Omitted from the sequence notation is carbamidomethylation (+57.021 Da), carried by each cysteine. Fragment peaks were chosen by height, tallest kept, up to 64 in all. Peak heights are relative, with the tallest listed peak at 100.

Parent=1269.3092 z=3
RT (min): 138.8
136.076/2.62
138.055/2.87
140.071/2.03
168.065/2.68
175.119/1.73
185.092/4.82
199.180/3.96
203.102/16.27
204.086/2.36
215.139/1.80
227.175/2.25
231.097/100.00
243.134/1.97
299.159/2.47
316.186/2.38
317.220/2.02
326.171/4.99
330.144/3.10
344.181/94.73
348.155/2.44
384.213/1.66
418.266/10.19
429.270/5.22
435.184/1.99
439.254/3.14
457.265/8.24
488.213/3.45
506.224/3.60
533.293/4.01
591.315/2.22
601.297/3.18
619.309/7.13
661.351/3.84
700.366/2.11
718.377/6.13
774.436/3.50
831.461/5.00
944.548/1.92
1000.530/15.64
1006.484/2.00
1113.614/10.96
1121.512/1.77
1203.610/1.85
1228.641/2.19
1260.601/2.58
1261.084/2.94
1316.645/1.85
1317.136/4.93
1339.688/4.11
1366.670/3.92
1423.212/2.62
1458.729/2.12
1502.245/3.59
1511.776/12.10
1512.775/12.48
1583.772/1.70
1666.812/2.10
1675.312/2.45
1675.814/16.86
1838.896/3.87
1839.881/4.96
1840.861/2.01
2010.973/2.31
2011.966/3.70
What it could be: {"TELLPSYSALVLIEEHPEGTDPWDLPELQDTGIK": "90%"}
Elemental formula: C172H265N39O58; Theoretical neutral mass: 3804.8986 Da; Mass error: +1.9 ppm; Share of listed intensity explained: 79%; Bonds covered: 14 of 33; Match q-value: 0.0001; From protein: Sodium-dependent phosphate transport protein 2B (Slc34a2, Q9DBP0); Protein positions: 48-81
Assignments: y3 at 317.220 | y4 at 418.266 | y5 at 533.293 | y6 at 661.351 | y7 at 774.436 | y9 at 1000.530 | y10 at 1113.614 | y11 at 1228.641 | y13 at 1511.776 | y18 at 2010.973 | y23^2+ at 1316.645 | y30^2+ at 1675.312 | b2 at 231.097 | b3 at 344.181 | b4 at 457.265 | y30-NH3^2+ at 1666.812 | b3-H2O at 326.171 | b4-H2O at 439.254 | a2 at 203.102 | a3 at 316.186 | a4 at 429.270 | PS internal at 185.092 | LL-CO internal at 199.180 | EL-CO internal at 215.139 | LL internal at 227.175 | EL internal at 243.134 | PSY-H2O internal at 330.144 | PSY internal at 348.155 | PSYS internal at 435.184 | PSYSA internal at 506.224 | PSYSAL internal at 619.309 | imm(Y) at 136.076 | y23^2+ M+1 at 1317.136 | y13 M+1 at 1512.775 | y18 M+1 at 2011.966

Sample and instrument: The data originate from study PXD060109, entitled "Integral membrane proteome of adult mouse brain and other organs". The sample under study is from Mus musculus. Recorded for this sample: genotype: wild type; material: lung; extract: integral membrane fraction (carbonate-extracted); time: adult. Proteins were subjected to digestion with trypsin.